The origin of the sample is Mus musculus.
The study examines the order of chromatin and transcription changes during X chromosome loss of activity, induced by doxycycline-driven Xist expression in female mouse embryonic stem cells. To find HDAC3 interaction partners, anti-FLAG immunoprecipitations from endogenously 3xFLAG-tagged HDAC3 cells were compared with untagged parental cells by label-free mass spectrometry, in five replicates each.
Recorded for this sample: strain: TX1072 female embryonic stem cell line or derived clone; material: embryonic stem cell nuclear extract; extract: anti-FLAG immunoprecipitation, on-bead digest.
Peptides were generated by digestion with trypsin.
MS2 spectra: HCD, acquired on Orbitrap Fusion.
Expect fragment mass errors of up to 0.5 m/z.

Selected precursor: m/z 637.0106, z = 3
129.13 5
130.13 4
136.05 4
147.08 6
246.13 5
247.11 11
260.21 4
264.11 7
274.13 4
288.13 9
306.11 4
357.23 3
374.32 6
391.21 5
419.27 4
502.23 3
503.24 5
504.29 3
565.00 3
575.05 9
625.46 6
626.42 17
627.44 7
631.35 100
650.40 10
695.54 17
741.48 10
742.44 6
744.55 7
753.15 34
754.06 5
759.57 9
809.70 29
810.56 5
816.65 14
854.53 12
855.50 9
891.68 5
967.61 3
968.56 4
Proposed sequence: QYLDQIRQTIFENLK
Confidence: 99%
Modifications: none
Monoisotopic mass: 1908.0105 Da
Precursor mass error: -0.3 ppm
Matched intensity: 35%
Cleavages seen: 7 of 14
From protein: Histone deacetylase 3 (Hdac3, O88895)
Location: 353-367
Species: Mus musculus
Precursor neutral mass: 1908.010 Da
Fragment annotation: 129.13 -> y(1)-H2O, 136.05 -> imm(Y), 147.08 -> y(1), 260.21 -> y(2), 264.11 -> a(2), 274.13 -> b(2)-H2O, 357.23 -> y(3)-NH3, 374.32 -> y(3), 575.05 -> y(9)^2, 650.40 -> y(5), 753.15 -> y(12)^2, 759.57 -> b(12)-H2O^2, 809.70 -> y(13)^2, 816.65 -> b(13)-H2O^2